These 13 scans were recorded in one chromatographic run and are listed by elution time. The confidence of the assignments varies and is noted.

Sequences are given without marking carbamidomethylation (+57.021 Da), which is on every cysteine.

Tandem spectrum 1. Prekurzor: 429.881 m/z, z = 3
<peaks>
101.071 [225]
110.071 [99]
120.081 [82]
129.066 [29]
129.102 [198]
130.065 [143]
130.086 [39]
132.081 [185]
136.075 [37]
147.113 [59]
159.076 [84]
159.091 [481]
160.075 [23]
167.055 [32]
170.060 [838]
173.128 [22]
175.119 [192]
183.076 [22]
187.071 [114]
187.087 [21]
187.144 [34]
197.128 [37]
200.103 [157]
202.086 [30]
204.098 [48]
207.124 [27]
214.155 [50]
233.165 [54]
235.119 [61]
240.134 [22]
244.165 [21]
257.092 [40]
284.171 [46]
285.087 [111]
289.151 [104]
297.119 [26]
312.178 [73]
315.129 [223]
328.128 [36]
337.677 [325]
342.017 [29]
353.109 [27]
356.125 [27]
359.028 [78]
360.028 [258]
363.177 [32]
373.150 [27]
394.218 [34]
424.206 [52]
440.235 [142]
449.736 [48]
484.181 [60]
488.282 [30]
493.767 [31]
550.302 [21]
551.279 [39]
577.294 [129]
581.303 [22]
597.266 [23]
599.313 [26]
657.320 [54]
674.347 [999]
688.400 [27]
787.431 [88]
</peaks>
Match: WDAQIPHQHR
Chance of being right: 50%
Other possibilities: WDAQLPHQHR (50%)
These differ only by I and L, which have the same mass.
Fragment assignments for the leading candidate: 175.119 = y1+, 312.178 = y2+, 440.235 = y3+, 577.294 = y4+, 289.151 = y4++, 674.347 = y5+, 337.677 = y5++, 787.431 = y6+, 394.218 = y6++, 493.767 = y8++, 551.279 = y9++, 373.150 = b3+, 657.320 = y5-NH3+, 449.736 = y7-NH3++, 484.181 = b4-NH3+, 597.266 = b5-NH3+, 424.206 = precursor-NH3+++, 159.076 = internal-DA-CO, 187.071 = internal-DA, 200.103 = internal-AQ, 207.124 = internal-PH-CO, 235.119 = internal-PH, 315.129 = internal-DAQ, 363.177 = internal-PHQ, 101.071 = Imm-Q, 110.071 = Imm-H, 159.091 = Imm-W

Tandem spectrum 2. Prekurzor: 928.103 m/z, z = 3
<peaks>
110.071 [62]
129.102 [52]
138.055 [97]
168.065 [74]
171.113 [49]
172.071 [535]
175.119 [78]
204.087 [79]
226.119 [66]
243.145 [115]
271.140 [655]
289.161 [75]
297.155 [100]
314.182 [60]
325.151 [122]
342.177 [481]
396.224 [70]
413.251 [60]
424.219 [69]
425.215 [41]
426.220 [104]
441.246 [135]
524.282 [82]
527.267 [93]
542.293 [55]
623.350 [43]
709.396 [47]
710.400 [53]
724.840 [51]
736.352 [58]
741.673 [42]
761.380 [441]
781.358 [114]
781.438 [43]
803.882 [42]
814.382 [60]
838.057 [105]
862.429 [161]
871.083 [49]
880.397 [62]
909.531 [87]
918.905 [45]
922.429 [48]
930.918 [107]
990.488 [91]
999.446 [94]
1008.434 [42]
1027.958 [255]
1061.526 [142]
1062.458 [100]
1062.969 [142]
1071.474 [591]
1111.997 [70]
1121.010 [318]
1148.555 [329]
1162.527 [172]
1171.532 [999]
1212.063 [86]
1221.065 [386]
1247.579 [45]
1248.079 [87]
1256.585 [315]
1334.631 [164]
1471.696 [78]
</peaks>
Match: GNVAVTVSGHTCQHWSAQTPHTHNR
Chance of being right: 99%
Backbone bonds with an ion: 21 of 24
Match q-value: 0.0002
Fragment assignments: 175.119 = y1+, 289.161 = y2+, 426.220 = y3+, 527.267 = y4+, 761.380 = y6+, 862.429 = y7+, 990.488 = y8+, 1061.526 = y9+, 1148.555 = y10+, 1334.631 = y11+, 1471.696 = y12+, 736.352 = y12++, 880.397 = y14++, 930.918 = y15++, 999.446 = y16++, 1027.958 = y17++, 1071.474 = y18++, 1121.010 = y19++, 1171.532 = y20++, 1221.065 = y21++, 1256.585 = y22++, 838.057 = y22+++, 871.083 = y23+++, 172.071 = b2+, 271.140 = b3+, 342.177 = b4+, 441.246 = b5+, 542.293 = b6+, 724.840 = b14++, 1247.579 = b23++, 1062.969 = y18-NH3++, 1111.997 = y19-H2O++, 1162.527 = y20-H2O++, 1212.063 = y21-H2O++, 1248.079 = y22-NH3++, 325.151 = b4-NH3+, 424.219 = b5-NH3+, 524.282 = b6-H2O+, 623.350 = b7-H2O+, 243.145 = a3+, 314.182 = a4+, 413.251 = a5+, 922.429 = precursor-NH3+++, 171.113 = internal-VA, 110.071 = Imm-H

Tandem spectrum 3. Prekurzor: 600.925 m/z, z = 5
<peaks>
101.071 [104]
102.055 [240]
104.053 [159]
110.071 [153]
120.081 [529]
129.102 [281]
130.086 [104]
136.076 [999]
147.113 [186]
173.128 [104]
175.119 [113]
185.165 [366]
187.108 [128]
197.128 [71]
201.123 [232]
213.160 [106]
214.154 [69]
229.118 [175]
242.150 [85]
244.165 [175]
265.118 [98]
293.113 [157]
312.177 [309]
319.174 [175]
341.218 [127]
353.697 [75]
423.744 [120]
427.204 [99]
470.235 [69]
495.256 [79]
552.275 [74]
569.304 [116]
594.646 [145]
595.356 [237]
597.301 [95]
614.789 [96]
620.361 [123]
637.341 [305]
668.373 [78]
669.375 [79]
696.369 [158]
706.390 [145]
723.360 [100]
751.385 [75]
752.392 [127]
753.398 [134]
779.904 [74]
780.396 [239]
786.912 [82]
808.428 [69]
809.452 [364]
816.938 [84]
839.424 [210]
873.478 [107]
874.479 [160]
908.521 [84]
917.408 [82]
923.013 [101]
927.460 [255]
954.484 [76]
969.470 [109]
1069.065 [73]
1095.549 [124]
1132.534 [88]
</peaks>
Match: VLQIEKEGAIHREELVYELNPLDHR
Chance of being right: 90%
Backbone bonds with an ion: 11 of 24
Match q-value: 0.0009
Fragment assignments: 175.119 = y1+, 312.177 = y2+, 427.204 = y3+, 637.341 = y5+, 319.174 = y5++, 751.385 = y6+, 213.160 = b2+, 341.218 = b3+, 816.938 = b14++, 873.478 = b15++, 923.013 = b16++, 1069.065 = b18++, 808.428 = b14-NH3++, 185.165 = a2+, 242.150 = internal-GAI, 101.071 = Imm-Q, 102.055 = Imm-E, 110.071 = Imm-H, 136.076 = Imm-Y
Looks chimeric with: VELLHNPAFCSLATTK [z=3] - 147.113 = y1+, 229.118 = b2+, 620.361 = y6+, 706.390 = b6+, 780.396 = y7+, 874.479 = b8+, 927.460 = y8+, 1095.549 = y10+

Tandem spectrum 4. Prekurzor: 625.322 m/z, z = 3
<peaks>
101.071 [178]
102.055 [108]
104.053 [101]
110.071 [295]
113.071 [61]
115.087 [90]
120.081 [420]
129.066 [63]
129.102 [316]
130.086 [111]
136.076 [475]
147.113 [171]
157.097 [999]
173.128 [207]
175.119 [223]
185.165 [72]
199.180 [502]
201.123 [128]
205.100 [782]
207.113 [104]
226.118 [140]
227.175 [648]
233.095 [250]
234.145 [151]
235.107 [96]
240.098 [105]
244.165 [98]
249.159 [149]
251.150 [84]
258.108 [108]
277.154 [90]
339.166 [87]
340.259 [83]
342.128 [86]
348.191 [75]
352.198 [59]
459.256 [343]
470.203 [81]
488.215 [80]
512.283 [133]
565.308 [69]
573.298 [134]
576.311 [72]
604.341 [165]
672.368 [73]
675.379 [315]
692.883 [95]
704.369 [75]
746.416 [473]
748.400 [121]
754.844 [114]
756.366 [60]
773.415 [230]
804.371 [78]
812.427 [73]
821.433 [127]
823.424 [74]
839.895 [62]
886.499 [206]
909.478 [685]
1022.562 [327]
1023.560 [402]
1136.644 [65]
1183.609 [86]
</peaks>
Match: TMEQFTIHLTVNPQSK
Chance of being right: 99%
Backbone bonds with an ion: 11 of 15
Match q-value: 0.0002
Fragment assignments: 147.113 = y1+, 234.145 = y2+, 459.256 = y4+, 573.298 = y5+, 672.368 = y6+, 773.415 = y7+, 886.499 = y8+, 1023.560 = y9+, 512.283 = y9++, 1136.644 = y10+, 692.883 = y12++, 821.433 = y14++, 233.095 = b2+, 129.102 = y1-H2O+, 130.086 = y1-NH3+, 748.400 = y13-NH3++, 812.427 = y14-H2O++, 205.100 = a2+, 352.198 = internal-TIH, 101.071 = Imm-Q, 102.055 = Imm-E, 104.053 = Imm-M, 110.071 = Imm-H, 120.081 = Imm-F

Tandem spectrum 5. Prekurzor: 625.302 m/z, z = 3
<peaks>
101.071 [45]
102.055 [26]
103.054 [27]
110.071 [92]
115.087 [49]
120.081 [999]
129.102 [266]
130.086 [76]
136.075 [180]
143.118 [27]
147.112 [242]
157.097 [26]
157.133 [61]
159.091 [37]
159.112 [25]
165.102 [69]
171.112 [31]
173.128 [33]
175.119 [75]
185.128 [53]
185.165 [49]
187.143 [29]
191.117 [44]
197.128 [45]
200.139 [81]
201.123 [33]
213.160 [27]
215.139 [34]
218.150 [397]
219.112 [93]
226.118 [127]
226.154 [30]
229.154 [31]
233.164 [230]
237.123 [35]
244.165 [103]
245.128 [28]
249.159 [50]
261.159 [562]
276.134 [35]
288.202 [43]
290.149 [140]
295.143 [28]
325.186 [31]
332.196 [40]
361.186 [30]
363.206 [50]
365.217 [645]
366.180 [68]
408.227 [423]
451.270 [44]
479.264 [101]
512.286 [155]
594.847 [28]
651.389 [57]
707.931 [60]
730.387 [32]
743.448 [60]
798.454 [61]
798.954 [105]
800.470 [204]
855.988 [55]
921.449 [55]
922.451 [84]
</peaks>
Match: SGFPQVSM[Oxidation]FFTHTFPK
Chance of being right: 60%
Fragment assignments: 147.112 = y1+, 244.165 = y2+, 730.387 = y6+, 129.102 = y1-H2O+, 130.086 = y1-NH3+, 226.154 = y2-H2O+, 325.186 = internal-PQV, 101.071 = Imm-Q, 110.071 = Imm-H, 120.081 = Imm-F

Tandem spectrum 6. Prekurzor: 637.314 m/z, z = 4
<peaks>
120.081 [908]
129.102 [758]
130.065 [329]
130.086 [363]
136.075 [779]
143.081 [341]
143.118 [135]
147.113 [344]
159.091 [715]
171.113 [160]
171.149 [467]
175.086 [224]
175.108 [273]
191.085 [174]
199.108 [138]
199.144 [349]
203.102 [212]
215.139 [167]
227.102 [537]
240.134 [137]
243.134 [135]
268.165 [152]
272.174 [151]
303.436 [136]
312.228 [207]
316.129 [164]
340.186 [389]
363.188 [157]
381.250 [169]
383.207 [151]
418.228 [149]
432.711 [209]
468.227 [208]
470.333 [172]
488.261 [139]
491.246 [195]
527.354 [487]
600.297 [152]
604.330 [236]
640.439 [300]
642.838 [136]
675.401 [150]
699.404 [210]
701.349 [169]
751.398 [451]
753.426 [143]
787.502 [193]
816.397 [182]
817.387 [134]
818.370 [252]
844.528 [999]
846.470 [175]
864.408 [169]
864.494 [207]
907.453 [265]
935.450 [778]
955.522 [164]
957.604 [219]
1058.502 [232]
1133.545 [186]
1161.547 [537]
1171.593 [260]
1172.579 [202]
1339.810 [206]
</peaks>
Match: SM[Oxidation]GGKEDLIWELLNQAQEHFGK
Chance of being right: 70%
Other possibilities: SMGGKEDLIW[Oxidation]ELLNQAQEHFGK (20%)
Same sequence; the site is what is uncertain.
Fragment assignments for the leading candidate: 147.113 = y1+, 488.261 = y4+, 816.397 = y7+, 1058.502 = y9+, 1171.593 = y10+, 642.838 = y11++, 129.102 = y1-H2O+, 130.086 = y1-NH3+, 120.081 = Imm-F, 159.091 = Imm-W
Looks chimeric with: TTIEKPVWLGFLGPIIK [z=3] - 203.102 = b2+, 470.333 = y4+, 527.354 = y5+, 640.439 = y6+, 844.528 = y8+, 955.522 = b8+, 1339.810 = y12+

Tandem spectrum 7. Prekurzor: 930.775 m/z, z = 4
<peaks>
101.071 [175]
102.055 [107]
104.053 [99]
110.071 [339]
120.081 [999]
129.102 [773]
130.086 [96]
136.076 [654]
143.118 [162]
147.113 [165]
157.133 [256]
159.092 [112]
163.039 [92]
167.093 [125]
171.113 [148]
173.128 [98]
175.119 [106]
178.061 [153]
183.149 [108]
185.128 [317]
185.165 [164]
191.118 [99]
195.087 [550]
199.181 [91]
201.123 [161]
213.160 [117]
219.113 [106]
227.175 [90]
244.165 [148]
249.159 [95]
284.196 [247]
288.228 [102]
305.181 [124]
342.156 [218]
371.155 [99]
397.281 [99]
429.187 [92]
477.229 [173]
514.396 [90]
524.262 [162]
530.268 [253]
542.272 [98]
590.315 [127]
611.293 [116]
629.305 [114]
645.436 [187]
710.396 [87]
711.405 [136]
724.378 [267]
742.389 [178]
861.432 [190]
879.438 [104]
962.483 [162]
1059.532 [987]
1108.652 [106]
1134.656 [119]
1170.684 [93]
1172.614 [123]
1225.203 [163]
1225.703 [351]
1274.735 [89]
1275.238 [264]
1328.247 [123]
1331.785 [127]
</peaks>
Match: GHFSISIPVKSDIAPVARLLIYAVLPTGDVIGDSAK
Chance of being right: 90%
Backbone bonds with an ion: 16 of 35
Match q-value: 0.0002
Fragment assignments: 147.113 = y1+, 305.181 = y3+, 477.229 = y5+, 590.315 = y6+, 861.432 = y9+, 962.483 = y10+, 1059.532 = y11+, 530.268 = y11++, 1172.614 = y12+, 1134.656 = y22++, 195.087 = b2+, 342.156 = b3+, 429.187 = b4+, 542.272 = b5+, 629.305 = b6+, 742.389 = b7+, 1225.203 = b23++, 1274.735 = b24++, 129.102 = y1-H2O+, 130.086 = y1-NH3+, 201.123 = y2-NH3+, 524.262 = b5-H2O+, 611.293 = b6-H2O+, 724.378 = b7-H2O+, 167.093 = a2+, 143.118 = internal-VA-CO, 157.133 = internal-IA-CO, 171.113 = internal-VA, 185.128 = internal-IA, 185.165 = internal-VL-CO, 199.181 = internal-LL-CO, 213.160 = internal-VL, 227.175 = internal-LL, 284.196 = internal-AVL, 371.155 = internal-PTGD, 110.071 = Imm-H, 120.081 = Imm-F, 136.076 = Imm-Y, 1225.703 = b23++ iso1, 1275.238 = b24++ iso1

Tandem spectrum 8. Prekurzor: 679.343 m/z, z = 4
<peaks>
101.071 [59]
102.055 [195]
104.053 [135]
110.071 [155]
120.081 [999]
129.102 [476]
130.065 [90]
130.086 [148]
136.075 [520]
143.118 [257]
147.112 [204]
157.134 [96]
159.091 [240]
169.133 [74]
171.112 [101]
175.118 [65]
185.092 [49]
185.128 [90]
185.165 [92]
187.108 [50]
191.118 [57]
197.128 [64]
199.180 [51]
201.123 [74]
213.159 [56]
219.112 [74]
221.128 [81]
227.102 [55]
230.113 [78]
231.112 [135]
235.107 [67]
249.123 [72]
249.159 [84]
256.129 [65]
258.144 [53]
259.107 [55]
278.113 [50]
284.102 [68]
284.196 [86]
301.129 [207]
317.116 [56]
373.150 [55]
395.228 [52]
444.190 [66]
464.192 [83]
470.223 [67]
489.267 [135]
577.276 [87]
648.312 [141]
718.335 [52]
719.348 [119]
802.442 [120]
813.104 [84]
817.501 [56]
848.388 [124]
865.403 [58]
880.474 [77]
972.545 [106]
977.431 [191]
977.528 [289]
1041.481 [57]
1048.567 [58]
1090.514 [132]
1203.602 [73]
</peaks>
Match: HYYIAAEEIIWNYAPSGIDIFTK
Chance of being right: 99%
Backbone bonds with an ion: 14 of 22
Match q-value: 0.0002
Fragment assignments: 147.112 = y1+, 395.228 = y3+, 880.474 = y8+, 977.528 = y9+, 489.267 = y9++, 1048.567 = y10+, 301.129 = b2+, 464.192 = b3+, 577.276 = b4+, 648.312 = b5+, 719.348 = b6+, 848.388 = b7+, 977.431 = b8+, 1090.514 = b9+, 1203.602 = b10+, 129.102 = y1-H2O+, 130.086 = y1-NH3+, 143.118 = internal-GI-CO, 157.134 = internal-IA-CO, 171.112 = internal-GI, 185.092 = internal-PS, 185.128 = internal-IA, 221.128 = internal-FT-CO, 231.112 = internal-FT-H2O, 235.107 = internal-YA, 249.123 = internal-FT, 256.129 = internal-APS, 258.144 = internal-SGI, 278.113 = internal-NY, 470.223 = internal-PSGID, 102.055 = Imm-E, 110.071 = Imm-H, 120.081 = Imm-F, 136.075 = Imm-Y, 159.091 = Imm-W

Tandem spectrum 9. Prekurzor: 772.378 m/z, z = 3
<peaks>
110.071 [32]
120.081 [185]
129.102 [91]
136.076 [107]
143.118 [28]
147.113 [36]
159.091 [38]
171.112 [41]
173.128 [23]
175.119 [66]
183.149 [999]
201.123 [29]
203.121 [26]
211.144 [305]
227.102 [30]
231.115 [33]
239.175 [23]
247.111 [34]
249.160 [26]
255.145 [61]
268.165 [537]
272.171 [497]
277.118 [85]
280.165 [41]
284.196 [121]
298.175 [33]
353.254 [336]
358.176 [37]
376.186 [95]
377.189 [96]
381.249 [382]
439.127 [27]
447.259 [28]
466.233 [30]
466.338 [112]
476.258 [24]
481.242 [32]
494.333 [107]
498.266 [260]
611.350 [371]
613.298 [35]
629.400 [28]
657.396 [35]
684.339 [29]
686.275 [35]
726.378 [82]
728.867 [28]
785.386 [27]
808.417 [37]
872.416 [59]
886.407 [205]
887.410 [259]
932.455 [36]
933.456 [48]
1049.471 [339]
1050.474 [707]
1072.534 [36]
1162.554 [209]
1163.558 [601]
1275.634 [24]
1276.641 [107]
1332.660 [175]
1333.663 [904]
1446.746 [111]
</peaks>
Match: NDNDNIFLSPLSISTAFAM[Oxidation]TK
Chance of being right: 90%
Backbone bonds with an ion: 8 of 20
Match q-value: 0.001
Fragment assignments: 147.113 = y1+, 466.233 = y4+, 613.298 = y5+, 684.339 = y6+, 785.386 = y7+, 872.416 = y8+, 1072.534 = y10+, 686.275 = b6+, 129.102 = y1-H2O+, 377.189 = y3-H2O+, 808.417 = y8-CH4SO+, 120.081 = Imm-F

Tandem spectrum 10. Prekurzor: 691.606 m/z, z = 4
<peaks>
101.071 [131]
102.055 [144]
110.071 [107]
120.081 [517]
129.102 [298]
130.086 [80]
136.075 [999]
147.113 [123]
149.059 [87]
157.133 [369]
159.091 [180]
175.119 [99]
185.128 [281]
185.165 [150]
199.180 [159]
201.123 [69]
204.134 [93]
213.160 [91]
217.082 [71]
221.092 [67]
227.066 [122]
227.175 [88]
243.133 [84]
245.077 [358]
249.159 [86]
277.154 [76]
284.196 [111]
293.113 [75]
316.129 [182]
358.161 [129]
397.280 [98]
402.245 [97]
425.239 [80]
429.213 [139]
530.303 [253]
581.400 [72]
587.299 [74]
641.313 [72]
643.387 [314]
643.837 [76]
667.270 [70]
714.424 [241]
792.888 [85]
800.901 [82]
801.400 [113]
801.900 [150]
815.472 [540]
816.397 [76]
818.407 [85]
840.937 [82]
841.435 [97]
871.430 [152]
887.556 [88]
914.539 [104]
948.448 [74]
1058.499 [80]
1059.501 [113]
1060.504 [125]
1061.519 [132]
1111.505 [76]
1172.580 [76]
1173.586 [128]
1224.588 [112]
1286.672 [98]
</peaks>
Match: IPSKMDFELYLGYEYVTALQNLR
Chance of being right: 90%
Backbone bonds with an ion: 9 of 22
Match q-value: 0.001
Fragment assignments: 175.119 = y1+, 402.245 = y3+, 530.303 = y4+, 643.387 = y5+, 714.424 = y6+, 815.472 = y7+, 914.539 = y8+, 948.448 = b8+, 1224.588 = b10+, 801.400 = b7-H2O+, 1172.580 = b20-H2O++, 101.071 = Imm-Q, 102.055 = Imm-E, 120.081 = Imm-F, 136.075 = Imm-Y

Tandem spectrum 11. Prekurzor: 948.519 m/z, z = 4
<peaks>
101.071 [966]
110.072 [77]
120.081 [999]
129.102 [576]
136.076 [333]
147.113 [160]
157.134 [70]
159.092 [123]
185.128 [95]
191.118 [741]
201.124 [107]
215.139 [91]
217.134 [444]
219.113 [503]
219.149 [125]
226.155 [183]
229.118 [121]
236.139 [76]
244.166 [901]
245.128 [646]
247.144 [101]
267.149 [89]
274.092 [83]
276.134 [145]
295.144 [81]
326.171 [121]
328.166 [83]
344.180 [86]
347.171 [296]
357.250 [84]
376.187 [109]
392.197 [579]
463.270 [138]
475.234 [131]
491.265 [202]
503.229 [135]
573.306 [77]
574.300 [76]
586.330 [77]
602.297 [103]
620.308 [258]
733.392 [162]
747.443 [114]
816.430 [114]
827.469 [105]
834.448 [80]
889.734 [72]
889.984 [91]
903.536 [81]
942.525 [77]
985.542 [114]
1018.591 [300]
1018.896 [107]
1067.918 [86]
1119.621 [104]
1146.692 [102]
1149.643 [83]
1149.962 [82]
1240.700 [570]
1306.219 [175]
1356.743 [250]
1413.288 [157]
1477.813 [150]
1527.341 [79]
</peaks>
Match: AFQPFFVELTMPYSVIRGEAFTLKATVLNYLPK
Chance of being right: 90%
Backbone bonds with an ion: 14 of 32
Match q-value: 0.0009
Fragment assignments: 147.113 = y1+, 244.166 = y2+, 357.250 = y3+, 747.443 = y6+, 1018.591 = y9+, 1146.692 = y10+, 1240.700 = y22++, 827.469 = y22+++, 1306.219 = y23++, 1356.743 = y24++, 1413.288 = y25++, 942.525 = y25+++, 1477.813 = y26++, 985.542 = y26+++, 1527.341 = y27++, 219.113 = b2+, 347.171 = b3+, 129.102 = y1-H2O+, 226.155 = y2-H2O+, 191.118 = a2+, 201.124 = internal-TV, 215.139 = internal-LT, 217.134 = internal-PF-CO, 219.149 = internal-FV-CO, 229.118 = internal-VE, 245.128 = internal-PF, 247.144 = internal-FV, 267.149 = internal-FF-CO, 276.134 = internal-FQ, 295.144 = internal-FF, 326.171 = internal-ELT-H2O, 344.180 = internal-ELT, 376.187 = internal-FVE, 392.197 = internal-PFF, 491.265 = internal-PFFV, 620.308 = internal-PFFVE, 733.392 = internal-PFFVEL, 101.071 = Imm-Q, 120.081 = Imm-F, 136.076 = Imm-Y

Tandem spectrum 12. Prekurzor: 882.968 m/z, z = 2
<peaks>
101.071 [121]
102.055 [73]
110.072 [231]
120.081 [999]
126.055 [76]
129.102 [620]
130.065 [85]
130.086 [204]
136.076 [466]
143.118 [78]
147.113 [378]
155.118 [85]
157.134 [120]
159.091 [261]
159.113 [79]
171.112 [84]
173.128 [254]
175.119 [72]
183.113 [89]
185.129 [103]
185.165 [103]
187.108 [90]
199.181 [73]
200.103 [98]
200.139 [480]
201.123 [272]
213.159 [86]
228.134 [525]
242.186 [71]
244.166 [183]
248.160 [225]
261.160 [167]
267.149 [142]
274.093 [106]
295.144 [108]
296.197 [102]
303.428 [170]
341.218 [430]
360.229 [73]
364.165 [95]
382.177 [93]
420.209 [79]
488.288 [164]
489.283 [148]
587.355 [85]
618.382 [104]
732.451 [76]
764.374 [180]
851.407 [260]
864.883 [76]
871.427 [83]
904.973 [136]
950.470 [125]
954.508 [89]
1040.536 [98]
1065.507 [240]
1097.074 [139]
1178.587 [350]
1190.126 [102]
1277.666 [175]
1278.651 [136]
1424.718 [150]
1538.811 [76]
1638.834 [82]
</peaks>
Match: NILFVIDVSGSMWGVK
Chance of being right: 99%
Backbone bonds with an ion: 10 of 15
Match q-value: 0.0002
Fragment assignments: 147.113 = y1+, 489.283 = y4+, 764.374 = y7+, 851.407 = y8+, 950.470 = y9+, 1065.507 = y10+, 1178.587 = y11+, 1277.666 = y12+, 1424.718 = y13+, 228.134 = b2+, 341.218 = b3+, 488.288 = b4+, 587.355 = b5+, 129.102 = y1-H2O+, 130.086 = y1-NH3+, 200.139 = a2+, 159.113 = internal-VS-CO, 185.165 = internal-VI-CO, 187.108 = internal-VS, 213.159 = internal-VI, 261.160 = internal-LF, 360.229 = internal-LFV, 120.081 = Imm-F, 159.091 = Imm-W

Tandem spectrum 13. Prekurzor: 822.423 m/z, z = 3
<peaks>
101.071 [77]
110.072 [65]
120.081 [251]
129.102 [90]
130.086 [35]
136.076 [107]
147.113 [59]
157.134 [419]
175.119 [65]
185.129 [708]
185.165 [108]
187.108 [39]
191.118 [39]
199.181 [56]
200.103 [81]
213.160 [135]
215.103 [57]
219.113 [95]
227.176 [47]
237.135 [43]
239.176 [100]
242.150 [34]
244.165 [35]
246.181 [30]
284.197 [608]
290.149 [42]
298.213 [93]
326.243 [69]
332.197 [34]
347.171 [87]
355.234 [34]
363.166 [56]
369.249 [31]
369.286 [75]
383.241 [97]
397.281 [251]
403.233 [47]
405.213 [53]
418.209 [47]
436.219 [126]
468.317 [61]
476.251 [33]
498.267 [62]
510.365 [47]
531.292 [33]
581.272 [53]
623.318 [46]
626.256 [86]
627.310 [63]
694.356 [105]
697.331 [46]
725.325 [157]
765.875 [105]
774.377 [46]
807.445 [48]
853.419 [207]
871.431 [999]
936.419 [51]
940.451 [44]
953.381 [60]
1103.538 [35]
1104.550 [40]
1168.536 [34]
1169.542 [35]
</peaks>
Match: none found

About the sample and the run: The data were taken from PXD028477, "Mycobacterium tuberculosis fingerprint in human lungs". The study covers Homo sapiens and Mycobacterium tuberculosis H37Rv. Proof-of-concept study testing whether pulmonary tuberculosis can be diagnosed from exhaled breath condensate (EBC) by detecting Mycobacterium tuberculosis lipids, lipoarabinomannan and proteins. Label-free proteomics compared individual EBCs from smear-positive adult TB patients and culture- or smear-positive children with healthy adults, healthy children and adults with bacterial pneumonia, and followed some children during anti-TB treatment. Recorded for this sample: material: exhaled breath condensate; extract: total protein, trypsin digest. The peptides come from proteins digested with trypsin. Which instrument? Q Exactive HF-X.